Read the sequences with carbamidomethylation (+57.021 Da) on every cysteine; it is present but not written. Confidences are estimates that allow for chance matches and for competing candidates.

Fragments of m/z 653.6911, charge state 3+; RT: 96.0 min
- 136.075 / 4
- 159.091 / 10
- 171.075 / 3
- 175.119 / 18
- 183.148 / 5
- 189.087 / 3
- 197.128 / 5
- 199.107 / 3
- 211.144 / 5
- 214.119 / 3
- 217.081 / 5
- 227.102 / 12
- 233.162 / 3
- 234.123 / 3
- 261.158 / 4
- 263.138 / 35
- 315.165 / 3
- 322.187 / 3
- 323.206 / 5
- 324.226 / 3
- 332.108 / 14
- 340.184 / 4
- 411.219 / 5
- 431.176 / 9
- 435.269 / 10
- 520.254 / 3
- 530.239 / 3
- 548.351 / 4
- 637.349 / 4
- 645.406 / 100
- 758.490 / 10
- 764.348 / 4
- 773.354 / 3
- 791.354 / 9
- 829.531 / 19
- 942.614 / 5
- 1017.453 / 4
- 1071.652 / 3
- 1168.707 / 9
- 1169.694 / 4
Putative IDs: {"TDDVVNFPEIAIPLLFR": "99%"}
Mods: none; Chemical formula: C92H143N21O26; Theoretical neutral mass: 1958.0513 Da; Mass error: +0.1 ppm; Intensity explained: 77%; Measured neutral mass: 1958.051 Da; Stretches of unproven order: T1-D2, N6-F7
Assignments: y1 at 175.119, y2 at 322.187, y3 at 435.269, y4 at 548.351, y5 at 645.406, y5 2+ at 323.206, y6 at 758.490, y7 at 829.531, y8 at 942.614, y9 at 1071.652, y10 at 1168.707, b2 at 217.081, b3 at 332.108, b4 at 431.176, b5 at 530.239, b7 at 791.354, b9 at 1017.453, b7-H2O at 773.354, a2 at 189.087, int. IP-CO at 183.148, int. PE-CO at 199.107, int. IP at 211.144, int. VN at 214.119, int. PE at 227.102, int. LF-CO at 233.162, int. LF at 261.158, int. IPL at 324.226, int. PEI at 340.184

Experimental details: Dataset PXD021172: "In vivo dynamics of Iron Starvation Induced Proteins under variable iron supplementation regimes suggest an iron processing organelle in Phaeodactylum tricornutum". The sample derives from Phaeodactylum tricornutum. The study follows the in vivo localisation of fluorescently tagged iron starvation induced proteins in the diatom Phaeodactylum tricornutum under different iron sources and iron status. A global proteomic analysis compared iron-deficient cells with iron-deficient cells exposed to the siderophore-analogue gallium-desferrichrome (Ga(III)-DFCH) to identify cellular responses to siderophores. Conditions of this sample: material: cells. Peptides were generated by digestion with trypsin. Data were collected on Q Exactive Plus.